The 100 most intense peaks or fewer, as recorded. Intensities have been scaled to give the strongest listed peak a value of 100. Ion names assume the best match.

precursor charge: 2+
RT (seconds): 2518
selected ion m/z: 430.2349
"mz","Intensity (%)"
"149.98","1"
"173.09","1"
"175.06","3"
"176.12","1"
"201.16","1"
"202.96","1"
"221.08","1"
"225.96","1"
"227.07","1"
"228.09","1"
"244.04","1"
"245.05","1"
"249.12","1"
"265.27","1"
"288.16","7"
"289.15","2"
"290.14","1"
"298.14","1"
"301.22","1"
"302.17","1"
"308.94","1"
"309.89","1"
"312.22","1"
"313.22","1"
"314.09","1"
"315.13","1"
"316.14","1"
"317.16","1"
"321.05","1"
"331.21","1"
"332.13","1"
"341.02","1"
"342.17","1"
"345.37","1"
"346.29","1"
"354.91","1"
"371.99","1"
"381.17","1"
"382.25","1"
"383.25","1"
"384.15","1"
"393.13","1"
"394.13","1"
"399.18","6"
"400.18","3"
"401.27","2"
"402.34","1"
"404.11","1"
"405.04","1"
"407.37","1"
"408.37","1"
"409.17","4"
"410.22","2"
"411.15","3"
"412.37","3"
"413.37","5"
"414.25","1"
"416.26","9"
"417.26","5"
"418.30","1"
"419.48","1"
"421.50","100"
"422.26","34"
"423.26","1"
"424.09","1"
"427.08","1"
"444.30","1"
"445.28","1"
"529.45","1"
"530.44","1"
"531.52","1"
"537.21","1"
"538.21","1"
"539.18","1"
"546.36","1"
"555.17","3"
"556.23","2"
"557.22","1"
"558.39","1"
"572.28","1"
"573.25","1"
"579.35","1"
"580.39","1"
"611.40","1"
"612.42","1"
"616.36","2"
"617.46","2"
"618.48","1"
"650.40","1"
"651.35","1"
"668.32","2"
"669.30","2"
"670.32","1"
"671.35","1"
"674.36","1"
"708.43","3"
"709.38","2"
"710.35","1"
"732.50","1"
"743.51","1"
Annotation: 175.06 (y1); 288.16 (y2); 416.26 (y3); 399.18 (y3-NH3); 555.17 (b5-NH3); 421.50 (precursor-H2O^2)
Interpretation: QDSIQLR (98%)
PTMs: none | Formula: C35H62N12O13 | Calculated mass: 858.4559 Da | Explained intensity: 55% | Backbone bonds with an ion: 3 of 6 | Cleavage: one end was not made by the enzyme | Residues whose order the peaks leave open: Q1-I4

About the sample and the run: Species in the dataset: Streptococcus agalactiae FSL S3-026 and Streptococcus dysgalactiae subsp. equisimilis SK1249. The study examines how the multidomain architecture of the Streptococcus dysgalactiae phage endolysin PlySK1249 (amidase, LysM binding and CHAP endopeptidase domains) contributes to lysis and how host cell wall proteases cleave it. LC-MS/MS was used for three purposes: peptidoglycan digests from the full enzyme and truncated constructs, gel bands of proteolysed endolysin, and size-exclusion fractions of a cell wall protein extract, to identify the proteases. Protease used: trypsin. Fragments were measured at unit resolution, so match them within 0.5 m/z.